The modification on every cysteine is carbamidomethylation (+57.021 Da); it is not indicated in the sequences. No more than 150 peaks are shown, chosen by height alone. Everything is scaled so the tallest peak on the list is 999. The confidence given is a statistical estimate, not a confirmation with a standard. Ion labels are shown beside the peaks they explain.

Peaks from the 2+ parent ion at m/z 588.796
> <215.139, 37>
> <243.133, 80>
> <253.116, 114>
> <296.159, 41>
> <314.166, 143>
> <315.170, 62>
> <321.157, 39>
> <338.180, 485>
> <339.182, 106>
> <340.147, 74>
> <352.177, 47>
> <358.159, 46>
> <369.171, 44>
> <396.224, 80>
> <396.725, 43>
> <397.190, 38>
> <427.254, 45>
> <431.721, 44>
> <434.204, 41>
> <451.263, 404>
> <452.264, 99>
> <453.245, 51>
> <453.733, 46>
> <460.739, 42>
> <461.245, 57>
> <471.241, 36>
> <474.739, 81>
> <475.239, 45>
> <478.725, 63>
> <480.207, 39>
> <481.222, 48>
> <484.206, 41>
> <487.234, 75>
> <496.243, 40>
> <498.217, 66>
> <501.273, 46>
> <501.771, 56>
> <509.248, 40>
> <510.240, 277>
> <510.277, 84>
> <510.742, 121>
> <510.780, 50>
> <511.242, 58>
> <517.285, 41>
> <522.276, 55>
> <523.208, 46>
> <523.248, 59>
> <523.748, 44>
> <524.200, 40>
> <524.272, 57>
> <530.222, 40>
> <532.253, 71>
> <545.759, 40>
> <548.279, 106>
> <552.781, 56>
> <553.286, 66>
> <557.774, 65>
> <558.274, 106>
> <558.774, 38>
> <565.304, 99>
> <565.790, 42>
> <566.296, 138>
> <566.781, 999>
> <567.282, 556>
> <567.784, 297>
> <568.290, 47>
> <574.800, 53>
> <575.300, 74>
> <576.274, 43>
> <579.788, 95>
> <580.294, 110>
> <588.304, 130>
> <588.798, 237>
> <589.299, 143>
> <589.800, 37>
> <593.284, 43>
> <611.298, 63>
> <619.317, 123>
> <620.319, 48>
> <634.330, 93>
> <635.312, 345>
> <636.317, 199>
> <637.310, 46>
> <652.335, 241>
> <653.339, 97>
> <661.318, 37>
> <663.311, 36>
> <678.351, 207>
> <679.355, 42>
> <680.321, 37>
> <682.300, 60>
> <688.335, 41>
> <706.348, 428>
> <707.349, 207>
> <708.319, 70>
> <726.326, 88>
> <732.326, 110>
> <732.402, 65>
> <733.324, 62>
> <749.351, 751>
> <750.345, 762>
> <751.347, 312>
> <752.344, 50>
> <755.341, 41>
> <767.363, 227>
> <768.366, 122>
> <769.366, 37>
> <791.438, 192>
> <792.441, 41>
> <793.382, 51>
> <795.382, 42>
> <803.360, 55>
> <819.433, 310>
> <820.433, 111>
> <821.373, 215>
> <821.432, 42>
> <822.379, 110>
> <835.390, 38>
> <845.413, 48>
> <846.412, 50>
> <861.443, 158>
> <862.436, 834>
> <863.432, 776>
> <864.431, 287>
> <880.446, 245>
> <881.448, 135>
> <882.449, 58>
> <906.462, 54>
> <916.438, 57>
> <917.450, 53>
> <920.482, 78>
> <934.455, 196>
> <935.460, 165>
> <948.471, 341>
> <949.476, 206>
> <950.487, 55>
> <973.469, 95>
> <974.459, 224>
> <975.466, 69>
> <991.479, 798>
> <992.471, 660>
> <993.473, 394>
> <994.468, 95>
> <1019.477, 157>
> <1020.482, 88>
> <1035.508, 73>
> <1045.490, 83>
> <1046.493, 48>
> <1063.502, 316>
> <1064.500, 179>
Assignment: unidentified

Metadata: Biological source: Homo sapiens. Experimental condition: strain: NCI-H295R; treatment: control IgG pull-down; extract: immunoprecipitation. Digestion was done with trypsin. For these measurements the instrument was Bruker Daltonics timsTOF series.